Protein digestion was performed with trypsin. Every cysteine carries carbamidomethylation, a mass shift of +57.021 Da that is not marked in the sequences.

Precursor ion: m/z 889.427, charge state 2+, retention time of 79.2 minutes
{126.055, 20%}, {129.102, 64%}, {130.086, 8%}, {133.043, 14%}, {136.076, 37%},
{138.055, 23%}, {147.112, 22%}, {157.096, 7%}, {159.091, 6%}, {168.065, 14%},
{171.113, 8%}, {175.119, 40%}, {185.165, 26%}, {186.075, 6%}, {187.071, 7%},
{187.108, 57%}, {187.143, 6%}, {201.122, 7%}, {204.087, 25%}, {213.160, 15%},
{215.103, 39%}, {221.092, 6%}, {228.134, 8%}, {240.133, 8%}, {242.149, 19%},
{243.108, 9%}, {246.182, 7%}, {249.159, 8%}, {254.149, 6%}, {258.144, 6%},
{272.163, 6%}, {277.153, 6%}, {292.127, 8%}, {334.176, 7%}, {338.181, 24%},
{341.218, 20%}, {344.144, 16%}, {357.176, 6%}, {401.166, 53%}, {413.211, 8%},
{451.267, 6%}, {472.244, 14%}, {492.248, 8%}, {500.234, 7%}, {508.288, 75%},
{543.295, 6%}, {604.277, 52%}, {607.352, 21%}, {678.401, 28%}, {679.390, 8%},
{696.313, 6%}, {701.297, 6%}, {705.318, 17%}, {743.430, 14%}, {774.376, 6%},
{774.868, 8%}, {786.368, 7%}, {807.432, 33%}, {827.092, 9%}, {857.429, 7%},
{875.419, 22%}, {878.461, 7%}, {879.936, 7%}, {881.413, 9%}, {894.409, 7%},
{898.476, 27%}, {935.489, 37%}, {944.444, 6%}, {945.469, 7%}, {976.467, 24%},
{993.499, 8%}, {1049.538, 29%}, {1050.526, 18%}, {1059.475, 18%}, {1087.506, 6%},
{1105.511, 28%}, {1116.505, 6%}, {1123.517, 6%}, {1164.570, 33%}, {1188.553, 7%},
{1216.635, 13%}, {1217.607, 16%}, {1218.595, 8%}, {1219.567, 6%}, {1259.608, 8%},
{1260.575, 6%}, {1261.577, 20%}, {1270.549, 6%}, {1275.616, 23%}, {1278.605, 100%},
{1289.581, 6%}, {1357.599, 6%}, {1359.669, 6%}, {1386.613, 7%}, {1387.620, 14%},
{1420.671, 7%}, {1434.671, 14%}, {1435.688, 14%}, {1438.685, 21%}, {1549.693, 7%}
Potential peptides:
* DVEGVNDNGAEAVGLYR	90%
PTMs: none
Theoretical neutral mass: 1776.8279 Da
Intensity explained: 51%
Bonds covered: 15 of 16
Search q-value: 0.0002
Neutral mass: 1776.839 Da
Peak assignments:
129.10: internal GV-CO
136.08: immonium Y
157.10: internal GV
171.11: internal AV
175.12: y1
187.07: internal EG
187.11: a2
215.10: b2
228.13: internal AVG
243.11: internal NGA
249.16: internal LY-CO
277.15: internal LY
334.18: internal GLY
338.18: y2
341.22: internal AVGL
344.14: b3
357.18: internal EAVG
401.17: b4
451.27: y3
500.23: b5
508.29: y4
607.35: y5
678.40: y6
807.43: y7
878.46: y8
935.49: y9
1049.54: y10
1164.57: y11
1260.58: y12-H2O
1261.58: y12-NH3
1270.55: b13
1278.61: y12
1359.67: y13-H2O
1434.67: y14